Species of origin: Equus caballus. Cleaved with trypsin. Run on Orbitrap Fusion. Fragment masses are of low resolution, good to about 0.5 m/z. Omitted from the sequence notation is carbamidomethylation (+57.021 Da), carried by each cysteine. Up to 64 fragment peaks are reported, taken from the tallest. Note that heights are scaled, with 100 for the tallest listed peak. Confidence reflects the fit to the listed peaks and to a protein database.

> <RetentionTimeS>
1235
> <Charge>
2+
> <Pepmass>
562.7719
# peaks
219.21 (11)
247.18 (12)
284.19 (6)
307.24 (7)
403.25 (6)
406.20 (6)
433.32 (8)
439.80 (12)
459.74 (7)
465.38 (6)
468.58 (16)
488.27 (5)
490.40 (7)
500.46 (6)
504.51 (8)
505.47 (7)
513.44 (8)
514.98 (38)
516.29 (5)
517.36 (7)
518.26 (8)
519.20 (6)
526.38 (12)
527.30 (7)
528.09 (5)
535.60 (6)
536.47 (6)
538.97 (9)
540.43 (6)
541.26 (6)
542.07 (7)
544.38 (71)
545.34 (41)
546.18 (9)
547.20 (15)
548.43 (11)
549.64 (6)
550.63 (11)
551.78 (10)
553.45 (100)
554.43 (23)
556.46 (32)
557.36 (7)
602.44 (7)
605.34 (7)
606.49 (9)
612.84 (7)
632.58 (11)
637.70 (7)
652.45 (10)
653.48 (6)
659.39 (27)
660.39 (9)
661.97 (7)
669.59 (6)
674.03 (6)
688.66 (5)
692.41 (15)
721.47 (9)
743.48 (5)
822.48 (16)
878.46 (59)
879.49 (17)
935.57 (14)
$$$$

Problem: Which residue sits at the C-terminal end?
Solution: K = lysine.

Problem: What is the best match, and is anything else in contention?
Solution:
  VFWSDGTQGK: almost certain

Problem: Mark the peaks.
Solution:
553.45 precursor-H2O 2+
878.46 y8
879.49 y8 isotope
692.41 y7 or b6
439.80 y8 2+
247.18 b2
219.21 a2
433.32 y4 or b3
513.44 y9 2+
490.40 y5
605.34 y6

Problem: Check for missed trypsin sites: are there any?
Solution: Count: 0.

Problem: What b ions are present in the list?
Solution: b2.

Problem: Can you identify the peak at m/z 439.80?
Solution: mz=439.80; ion=y8 2+; description=the last 8 residues (WSDGTQGK), charge 2+

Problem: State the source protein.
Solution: Low-density lipoprotein receptor-related protein 2 (LRP2, F6ZGI6), residues 1486 to 1495.